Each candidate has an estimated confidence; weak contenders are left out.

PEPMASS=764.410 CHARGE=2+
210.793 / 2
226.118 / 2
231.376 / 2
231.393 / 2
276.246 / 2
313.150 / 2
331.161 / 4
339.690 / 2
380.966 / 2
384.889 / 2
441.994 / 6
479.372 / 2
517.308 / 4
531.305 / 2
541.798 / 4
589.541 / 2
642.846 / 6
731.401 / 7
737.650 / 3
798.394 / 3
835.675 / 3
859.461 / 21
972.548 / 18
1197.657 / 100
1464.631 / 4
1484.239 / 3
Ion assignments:
517.308: y4
731.401: y6
859.461: y7
972.548: y8
1197.657: y10
642.846: y11²⁺
331.161: b4
541.798: y9-H2O²⁺
226.118: b3-H2O
313.150: b4-H2O
Candidate sequences:
* GSVSPQLQDVQTLR | fairly confident
PTMs: none
Formula: C64H110N20O23
Observed mass: 1526.805 Da

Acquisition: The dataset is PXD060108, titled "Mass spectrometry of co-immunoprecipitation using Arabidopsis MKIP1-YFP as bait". Species: Arabidopsis thaliana. Sample conditions: strain: Col-0; extract: anti-YFP co-immunoprecipitate. Protease for the digest: trypsin. Instrument for these spectra: Q Exactive. Where isotope peaks gave a fragment's charge, it was converted to its singly charged m/z.